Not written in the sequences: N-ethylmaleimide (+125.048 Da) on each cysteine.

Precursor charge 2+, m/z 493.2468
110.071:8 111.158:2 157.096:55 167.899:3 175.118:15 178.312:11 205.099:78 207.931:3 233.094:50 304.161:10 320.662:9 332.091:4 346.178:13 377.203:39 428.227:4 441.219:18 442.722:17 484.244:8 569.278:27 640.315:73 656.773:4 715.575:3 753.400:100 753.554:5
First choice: TMLAQHER
Match confidence: secure
Modifications: none | Calculated monoisotopic mass: 984.4811 Da | Precursor mass error: -2.1 ppm | Share of listed intensity explained: 83% | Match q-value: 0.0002 | Neutral mass: 984.479 Da
What each peak is:
y1: 175.118
y2: 304.161
y3: 441.219
y4: 569.278
y5: 640.315
y5^2: 320.662
y6: 753.400
y6^2: 377.203
y7^2: 442.722
b2: 233.094
b3: 346.178
a2: 205.099
parent-18^2: 484.244
Imm-H: 110.071

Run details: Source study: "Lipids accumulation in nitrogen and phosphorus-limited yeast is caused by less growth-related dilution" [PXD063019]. The study covers Yarrowia lipolytica and Rhodotorula toruloides. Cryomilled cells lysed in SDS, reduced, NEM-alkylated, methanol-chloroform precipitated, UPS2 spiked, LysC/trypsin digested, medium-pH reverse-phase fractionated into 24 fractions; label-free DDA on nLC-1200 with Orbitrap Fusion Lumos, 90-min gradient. Sample details: strain: IFO0880; material: cells; method: label-free data-dependent acquisition, Orbitrap Fusion Lumos. Cleaved with trypsin. Note that fragmentation was by HCD.